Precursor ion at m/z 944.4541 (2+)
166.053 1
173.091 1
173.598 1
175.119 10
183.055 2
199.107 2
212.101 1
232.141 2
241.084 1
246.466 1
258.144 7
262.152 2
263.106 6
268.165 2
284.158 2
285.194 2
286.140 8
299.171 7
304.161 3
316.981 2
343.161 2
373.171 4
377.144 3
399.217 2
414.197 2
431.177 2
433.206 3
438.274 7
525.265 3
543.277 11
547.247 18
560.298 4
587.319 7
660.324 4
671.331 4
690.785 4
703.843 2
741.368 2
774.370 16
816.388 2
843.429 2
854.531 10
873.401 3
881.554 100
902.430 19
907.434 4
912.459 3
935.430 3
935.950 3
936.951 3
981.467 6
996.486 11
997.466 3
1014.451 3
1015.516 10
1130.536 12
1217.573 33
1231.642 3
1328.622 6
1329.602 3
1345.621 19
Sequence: SGLDK(+42.01)QSDIQNLNEER 80%; else (+42.01)-SGLDKQSDIQNLNEER 15%
From protein: GATOR2 complex protein MIOS (MIOS, Q9NXC5)
Residues: 475-490
Explained peaks (best match): y_1 175.12, b_3 258.14, internal DK(+42.01) 286.14, internal K(+42.01)Q 299.17, y_2 304.16, b_4 373.17, internal DK(+42.01)Q 414.20, y_3 433.21, b_5-H2O 525.27, b_5 543.28, y_4 547.25, y_5 660.32, b_6 671.33, y_6 774.37, b_8 873.40, y_7 902.43, precursor-NH3++ 935.95, y_8 1015.52, y_9 1130.54, y_10 1217.57, y_11-NH3 1328.62, y_11 1345.62

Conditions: The analysed material came from Homo sapiens. Conditions of this sample: run type: fraction series; strain: Jurkat; material: cell lysate; extract: ubiquitinated peptides (COFRADIC enrichment); method: Q Exactive. Fragment ions were generated by HCD.